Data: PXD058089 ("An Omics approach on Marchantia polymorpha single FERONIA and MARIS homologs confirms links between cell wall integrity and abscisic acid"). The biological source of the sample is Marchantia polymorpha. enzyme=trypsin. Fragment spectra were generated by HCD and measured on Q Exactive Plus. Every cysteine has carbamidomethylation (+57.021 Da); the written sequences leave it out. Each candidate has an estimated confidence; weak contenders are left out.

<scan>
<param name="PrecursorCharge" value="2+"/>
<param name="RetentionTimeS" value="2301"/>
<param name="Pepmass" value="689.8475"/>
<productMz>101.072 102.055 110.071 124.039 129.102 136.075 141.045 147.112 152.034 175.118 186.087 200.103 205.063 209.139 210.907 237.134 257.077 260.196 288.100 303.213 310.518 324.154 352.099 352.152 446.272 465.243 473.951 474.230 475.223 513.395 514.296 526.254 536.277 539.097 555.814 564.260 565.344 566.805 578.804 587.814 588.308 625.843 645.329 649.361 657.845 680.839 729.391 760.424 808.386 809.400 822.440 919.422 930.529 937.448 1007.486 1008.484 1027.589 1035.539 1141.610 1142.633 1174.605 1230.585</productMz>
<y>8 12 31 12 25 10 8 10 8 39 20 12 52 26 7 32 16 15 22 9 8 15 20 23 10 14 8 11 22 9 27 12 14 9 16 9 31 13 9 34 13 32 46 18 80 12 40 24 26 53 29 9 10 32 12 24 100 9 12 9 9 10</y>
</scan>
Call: GM(+15.99)M(+15.99)PGIQDTLKR (98%)
Modified residues: oxidation on M2 and oxidation on M3
Formula: C56H99N17O19S2
Precursor mass error: +4.3 ppm
Intensity explained: 36%
Bond coverage: 6 of 11
Neutral mass: 1377.680 Da
Peak identities: 101.072 = Imm-Q | 175.118 = y1+ | 205.063 = b2+ | 288.100 = b3-CH4SO+ | 303.213 = y2+ | 352.099 = b3+ | 514.296 = y9++ | 555.814 = y10-CH4SO++ | 578.804 = y10-H2O++ | 587.814 = y10++ | 657.845 = prec-CH4SO++ | 680.839 = prec-H2O++ | 760.424 = y6+ | 930.529 = y8+ | 1027.589 = y9+ | 1174.605 = y10+